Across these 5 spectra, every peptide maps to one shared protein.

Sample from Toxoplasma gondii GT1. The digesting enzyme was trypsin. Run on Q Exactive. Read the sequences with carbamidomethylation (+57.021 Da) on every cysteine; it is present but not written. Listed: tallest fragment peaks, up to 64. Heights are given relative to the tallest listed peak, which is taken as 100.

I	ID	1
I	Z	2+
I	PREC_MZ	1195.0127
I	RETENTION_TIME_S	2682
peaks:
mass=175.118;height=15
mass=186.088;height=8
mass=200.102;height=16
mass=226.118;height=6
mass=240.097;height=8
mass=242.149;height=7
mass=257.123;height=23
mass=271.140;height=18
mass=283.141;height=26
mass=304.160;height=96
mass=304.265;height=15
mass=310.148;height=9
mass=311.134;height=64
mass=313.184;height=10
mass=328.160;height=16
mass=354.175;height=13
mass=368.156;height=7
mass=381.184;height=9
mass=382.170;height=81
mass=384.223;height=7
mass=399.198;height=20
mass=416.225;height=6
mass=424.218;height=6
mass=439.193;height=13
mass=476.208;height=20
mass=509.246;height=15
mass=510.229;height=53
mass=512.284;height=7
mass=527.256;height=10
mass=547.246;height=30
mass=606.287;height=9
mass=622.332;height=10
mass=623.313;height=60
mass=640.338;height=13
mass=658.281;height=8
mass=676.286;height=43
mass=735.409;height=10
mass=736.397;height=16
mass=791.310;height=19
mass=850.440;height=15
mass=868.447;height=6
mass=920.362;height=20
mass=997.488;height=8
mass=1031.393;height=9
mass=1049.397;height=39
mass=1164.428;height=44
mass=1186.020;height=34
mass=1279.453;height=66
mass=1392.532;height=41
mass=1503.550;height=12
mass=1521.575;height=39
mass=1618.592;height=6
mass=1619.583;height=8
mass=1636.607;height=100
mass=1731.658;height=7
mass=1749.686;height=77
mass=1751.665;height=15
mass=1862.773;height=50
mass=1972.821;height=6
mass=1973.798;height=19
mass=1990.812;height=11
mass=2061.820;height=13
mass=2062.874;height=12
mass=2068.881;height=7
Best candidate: QGAAAQLLDELDDEEDEAGDER
Confidence: 99%
Assigned peaks: 175.12 y1+ | 304.16 y2+ | 476.21 y4+ | 547.25 y5+ | 676.29 y6+ | 791.31 y7+ | 920.36 y8+ | 1049.40 y9+ | 1164.43 y10+ | 1279.45 y11+ | 1392.53 y12+ | 1521.58 y13+ | 1636.61 y14+ | 1749.69 y15+ | 1862.77 y16+ | 1990.81 y17+ | 186.09 b2+ | 257.12 b3+ | 328.16 b4+ | 399.20 b5+ | 527.26 b6+ | 640.34 b7+ | 868.45 b9+ | 997.49 b10+ | 658.28 y6-H2O+ | 1031.39 y9-H2O+ | 1618.59 y14-H2O+ | 1619.58 y14-NH3+ | 1972.82 y17-H2O+ | 1973.80 y17-NH3+ | 240.10 b3-NH3+ | 310.15 b4-H2O+ | 311.13 b4-NH3+ | 381.18 b5-H2O+ | 382.17 b5-NH3+ | 509.25 b6-H2O+ | 510.23 b6-NH3+ | 622.33 b7-H2O+ | 623.31 b7-NH3+ | 735.41 b8-H2O+ | 736.40 b8-NH3+ | 850.44 b9-H2O+ | 200.10 internal AQ | 242.15 internal QL | 271.14 internal AAQ | 313.18 internal AQL | 384.22 internal AAQL

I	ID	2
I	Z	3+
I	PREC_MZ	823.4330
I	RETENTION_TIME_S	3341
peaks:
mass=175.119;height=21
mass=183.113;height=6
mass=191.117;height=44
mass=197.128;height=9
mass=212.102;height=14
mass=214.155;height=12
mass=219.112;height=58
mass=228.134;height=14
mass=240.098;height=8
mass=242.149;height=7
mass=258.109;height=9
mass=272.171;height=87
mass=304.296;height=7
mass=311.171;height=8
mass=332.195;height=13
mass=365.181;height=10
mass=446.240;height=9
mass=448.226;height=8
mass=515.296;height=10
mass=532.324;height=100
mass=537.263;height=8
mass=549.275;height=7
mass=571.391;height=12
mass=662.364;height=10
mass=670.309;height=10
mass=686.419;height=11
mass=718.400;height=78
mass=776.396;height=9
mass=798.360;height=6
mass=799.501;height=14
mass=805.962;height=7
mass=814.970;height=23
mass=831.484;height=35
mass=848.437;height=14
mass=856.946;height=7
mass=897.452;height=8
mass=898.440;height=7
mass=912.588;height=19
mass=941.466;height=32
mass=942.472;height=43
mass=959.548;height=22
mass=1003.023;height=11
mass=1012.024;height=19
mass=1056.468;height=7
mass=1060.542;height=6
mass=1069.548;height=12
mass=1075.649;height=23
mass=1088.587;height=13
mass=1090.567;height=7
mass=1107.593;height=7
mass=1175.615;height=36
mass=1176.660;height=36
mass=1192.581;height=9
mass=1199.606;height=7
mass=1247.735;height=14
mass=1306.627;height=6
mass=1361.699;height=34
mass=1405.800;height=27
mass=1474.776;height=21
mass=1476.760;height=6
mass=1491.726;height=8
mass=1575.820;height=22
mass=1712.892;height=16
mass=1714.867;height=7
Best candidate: FALNPNVHTLWSEQLWPFLR
Confidence: 99%
Assigned peaks: 175.12 y1+ | 532.32 y4+ | 718.40 y5+ | 831.48 y6+ | 959.55 y7+ | 1088.59 y8+ | 1175.62 y9+ | 1361.70 y10+ | 1474.78 y11+ | 1575.82 y12+ | 1712.89 y13+ | 856.95 y13++ | 1012.02 y16++ | 219.11 b2+ | 332.20 b3+ | 446.24 b4+ | 1107.59 b10+ | 515.30 y4-NH3+ | 848.44 y13-NH3++ | 1003.02 y16-H2O++ | 1060.54 y17-NH3++ | 1090.57 b10-NH3+ | 1491.73 b13-H2O+ | 191.12 a2+ | 212.10 internal NP | 214.16 internal QL-CO | 228.13 internal LN | 240.10 internal EQ-H2O | 242.15 internal QL | 258.11 internal EQ | 311.17 internal PNV | 549.28 internal PNVHT | 662.36 internal PNVHTL

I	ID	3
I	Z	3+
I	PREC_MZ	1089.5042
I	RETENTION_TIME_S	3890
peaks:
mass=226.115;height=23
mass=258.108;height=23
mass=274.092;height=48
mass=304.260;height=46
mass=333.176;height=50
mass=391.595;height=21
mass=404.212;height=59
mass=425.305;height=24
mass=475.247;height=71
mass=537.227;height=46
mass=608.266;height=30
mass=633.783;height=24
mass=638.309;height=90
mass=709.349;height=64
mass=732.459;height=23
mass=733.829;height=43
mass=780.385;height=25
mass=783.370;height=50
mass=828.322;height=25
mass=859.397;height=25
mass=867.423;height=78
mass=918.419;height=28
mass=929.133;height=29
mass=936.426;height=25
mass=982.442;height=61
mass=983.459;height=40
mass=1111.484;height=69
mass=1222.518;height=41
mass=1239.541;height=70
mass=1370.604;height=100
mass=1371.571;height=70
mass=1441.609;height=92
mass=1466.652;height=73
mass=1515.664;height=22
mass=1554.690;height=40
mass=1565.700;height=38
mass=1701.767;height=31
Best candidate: QSSAYAASGLGCLAEVFLAMQEDSAAYAADAK
Confidence: 99%
Assigned peaks: 333.18 y3+ | 404.21 y4+ | 475.25 y5+ | 638.31 y6+ | 709.35 y7+ | 780.39 y8+ | 867.42 y9+ | 982.44 y10+ | 1111.48 y11+ | 1239.54 y12+ | 1441.61 y14+ | 1554.69 y15+ | 1701.77 y16+ | 537.23 b5+ | 608.27 b6+ | 936.43 b10+ | 1466.65 b15+ | 1565.70 b16+ | 1222.52 y12-NH3+ | 918.42 b10-H2O+ | 258.11 internal QE

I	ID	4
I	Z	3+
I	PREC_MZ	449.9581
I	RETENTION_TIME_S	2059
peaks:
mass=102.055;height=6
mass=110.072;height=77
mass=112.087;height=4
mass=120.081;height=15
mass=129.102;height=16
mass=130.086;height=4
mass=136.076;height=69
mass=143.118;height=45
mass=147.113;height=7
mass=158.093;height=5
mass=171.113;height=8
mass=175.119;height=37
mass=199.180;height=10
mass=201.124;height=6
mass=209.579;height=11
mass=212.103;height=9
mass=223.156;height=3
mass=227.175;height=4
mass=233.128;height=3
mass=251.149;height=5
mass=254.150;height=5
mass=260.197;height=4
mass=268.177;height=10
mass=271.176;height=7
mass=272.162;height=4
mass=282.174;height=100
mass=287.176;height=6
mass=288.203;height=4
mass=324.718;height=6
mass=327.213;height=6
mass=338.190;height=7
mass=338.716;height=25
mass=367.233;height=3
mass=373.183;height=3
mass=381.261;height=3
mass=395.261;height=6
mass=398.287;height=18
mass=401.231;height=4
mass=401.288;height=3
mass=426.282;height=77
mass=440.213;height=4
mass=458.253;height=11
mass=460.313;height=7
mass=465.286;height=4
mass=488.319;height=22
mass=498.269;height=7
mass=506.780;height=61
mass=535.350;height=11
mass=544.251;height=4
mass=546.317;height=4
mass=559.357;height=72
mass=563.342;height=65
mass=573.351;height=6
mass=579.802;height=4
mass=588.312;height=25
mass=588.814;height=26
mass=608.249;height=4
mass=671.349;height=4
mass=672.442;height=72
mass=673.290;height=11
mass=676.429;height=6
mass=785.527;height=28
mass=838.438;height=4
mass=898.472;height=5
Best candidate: RAVVHLLASILR
Confidence: 99%
Assigned peaks: 175.12 y1+ | 288.20 y2+ | 401.29 y3+ | 488.32 y4+ | 559.36 y5+ | 672.44 y6+ | 785.53 y7+ | 327.21 b3+ | 426.28 b4+ | 563.34 b5+ | 282.17 b5++ | 676.43 b6+ | 338.72 b6++ | 395.26 b7++ | 158.09 y1-NH3+ | 271.18 y2-NH3+ | 546.32 b5-NH3+ | 465.29 b9-H2O++ | 398.29 a4+ | 535.35 a5+ | 143.12 internal AV-CO | 171.11 internal AV | 199.18 internal LL-CO | 201.12 internal SI | 223.16 internal HL-CO | 227.18 internal LL | 251.15 internal HL | 254.15 internal LAS-H2O | 272.16 internal LAS | 110.07 imm H | 112.09 imm R-NH3

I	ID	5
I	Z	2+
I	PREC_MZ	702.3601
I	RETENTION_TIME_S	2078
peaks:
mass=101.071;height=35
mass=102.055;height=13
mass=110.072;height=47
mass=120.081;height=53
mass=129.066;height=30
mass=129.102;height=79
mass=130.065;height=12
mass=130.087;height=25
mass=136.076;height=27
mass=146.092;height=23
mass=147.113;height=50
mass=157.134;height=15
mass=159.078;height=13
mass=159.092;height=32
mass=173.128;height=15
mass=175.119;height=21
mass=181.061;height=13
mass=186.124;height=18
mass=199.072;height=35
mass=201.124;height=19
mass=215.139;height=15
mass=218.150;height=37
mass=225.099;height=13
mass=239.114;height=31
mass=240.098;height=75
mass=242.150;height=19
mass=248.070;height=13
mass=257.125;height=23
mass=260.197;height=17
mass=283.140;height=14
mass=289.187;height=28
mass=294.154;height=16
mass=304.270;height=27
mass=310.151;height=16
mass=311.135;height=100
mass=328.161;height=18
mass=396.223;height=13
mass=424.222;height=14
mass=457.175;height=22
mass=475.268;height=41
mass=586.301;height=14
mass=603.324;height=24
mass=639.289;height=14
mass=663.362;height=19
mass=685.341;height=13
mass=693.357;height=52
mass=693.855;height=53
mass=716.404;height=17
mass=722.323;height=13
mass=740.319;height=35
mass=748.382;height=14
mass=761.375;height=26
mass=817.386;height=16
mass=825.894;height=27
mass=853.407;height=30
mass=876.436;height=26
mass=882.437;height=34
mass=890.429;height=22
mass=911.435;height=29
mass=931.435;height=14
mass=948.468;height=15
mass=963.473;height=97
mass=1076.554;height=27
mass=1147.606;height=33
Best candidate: QQALSCIQWAAK
Confidence: 99%
Assigned peaks: 147.11 y1+ | 218.15 y2+ | 289.19 y3+ | 475.27 y4+ | 603.32 y5+ | 716.40 y6+ | 876.44 y7+ | 963.47 y8+ | 1076.55 y9+ | 257.13 b2+ | 328.16 b3+ | 129.10 y1-H2O+ | 130.09 y1-NH3+ | 201.12 y2-NH3+ | 586.30 y5-NH3+ | 239.11 b2-H2O+ | 240.10 b2-NH3+ | 310.15 b3-H2O+ | 311.14 b3-NH3+ | 424.22 b4-NH3+ | 911.44 b8-H2O+ | 101.07 a1+ | 693.36 p-H2O++ | 242.15 internal IQ | 248.07 internal SC | 159.09 imm W | 693.86 p-H2O++ isotope

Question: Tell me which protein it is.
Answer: HEAT repeat-containing protein (TGGT1_231600, A0A125YHR1).

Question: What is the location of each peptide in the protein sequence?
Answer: RAVVHLLASILR (114-125), QQALSCIQWAAK (296-307), QGAAAQLLDELDDEEDEAGDER (681-702), FALNPNVHTLWSEQLWPFLR (787-806), QSSAYAASGLGCLAEVFLAMQEDSAAYAADAK (939-970).

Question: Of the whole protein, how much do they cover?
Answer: Together they cover 98 out of 1169 residues (8%).